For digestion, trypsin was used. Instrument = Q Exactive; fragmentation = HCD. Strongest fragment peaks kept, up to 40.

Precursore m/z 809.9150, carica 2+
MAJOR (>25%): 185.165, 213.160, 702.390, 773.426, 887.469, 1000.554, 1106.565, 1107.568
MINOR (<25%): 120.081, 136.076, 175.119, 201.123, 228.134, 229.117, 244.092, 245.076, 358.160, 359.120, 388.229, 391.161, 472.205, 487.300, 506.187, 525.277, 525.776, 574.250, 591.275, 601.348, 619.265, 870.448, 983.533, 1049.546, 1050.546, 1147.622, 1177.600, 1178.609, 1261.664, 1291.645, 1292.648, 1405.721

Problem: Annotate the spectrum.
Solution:
175.12 y1
388.23 y3
487.30 y4
702.39 y6
773.43 y7
887.47 y8
1000.55 y9
1147.62 y10
1261.66 y11
229.12 b2
358.16 b3
472.21 b4
870.45 y8-NH3
983.53 y9-NH3
201.12 a2
228.13 int. LN
244.09 int. EN
245.08 int. DE
359.12 int. DEN
391.16 int. ENF
506.19 int. DENF
120.08 Imm-F

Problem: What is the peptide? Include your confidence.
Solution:
1) LDENFLNATNVNVR, probability 0.99